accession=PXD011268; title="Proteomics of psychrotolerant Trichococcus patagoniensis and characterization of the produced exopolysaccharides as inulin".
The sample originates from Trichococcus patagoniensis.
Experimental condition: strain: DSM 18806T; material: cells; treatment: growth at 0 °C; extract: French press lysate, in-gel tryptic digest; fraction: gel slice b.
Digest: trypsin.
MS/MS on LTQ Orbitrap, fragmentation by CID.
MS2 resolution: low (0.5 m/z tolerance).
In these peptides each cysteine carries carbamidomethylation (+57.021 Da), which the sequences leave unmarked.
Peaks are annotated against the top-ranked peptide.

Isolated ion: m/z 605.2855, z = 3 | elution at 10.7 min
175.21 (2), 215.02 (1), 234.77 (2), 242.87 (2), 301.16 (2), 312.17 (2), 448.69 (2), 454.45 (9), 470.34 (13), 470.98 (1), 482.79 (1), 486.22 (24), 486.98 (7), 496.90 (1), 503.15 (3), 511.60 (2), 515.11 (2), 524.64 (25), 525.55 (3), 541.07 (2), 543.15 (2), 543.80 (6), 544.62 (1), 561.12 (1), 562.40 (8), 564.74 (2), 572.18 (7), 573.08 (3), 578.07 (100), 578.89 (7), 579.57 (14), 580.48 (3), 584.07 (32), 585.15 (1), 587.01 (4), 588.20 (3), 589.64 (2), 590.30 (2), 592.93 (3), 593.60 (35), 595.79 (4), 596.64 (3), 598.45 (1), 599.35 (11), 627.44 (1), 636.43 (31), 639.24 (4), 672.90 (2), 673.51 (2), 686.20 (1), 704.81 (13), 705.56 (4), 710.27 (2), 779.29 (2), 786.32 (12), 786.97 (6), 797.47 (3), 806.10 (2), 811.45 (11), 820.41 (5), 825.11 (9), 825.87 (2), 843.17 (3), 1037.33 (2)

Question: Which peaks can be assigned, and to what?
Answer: 234.77 [y3^2+]; 470.34 [y11^3+]; 486.22 [y7^2+]; 524.64 [y12^3+]; 543.15 [b4]; 543.80 [y8^2+]; 562.40 [y13^3+]; 579.57 [y9^2+]; 599.35 [prec-H2O^3+]; 636.43 [y10^2+]; 639.24 [b5-H2O]; 704.81 [y11^2+]; 786.32 [y12^2+]; 811.45 [b13-H2O^2+]; 820.41 [b13^2+]

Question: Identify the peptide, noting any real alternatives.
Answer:
1. ELYHNADM(ox)VQERHR	99%

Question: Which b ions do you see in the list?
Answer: b4 and b13.

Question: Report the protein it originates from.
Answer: CTP synthase (pyrG, A0A2T5IF39), residues 449 to 462.

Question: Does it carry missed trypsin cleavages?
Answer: The sequence shows 1: after R12.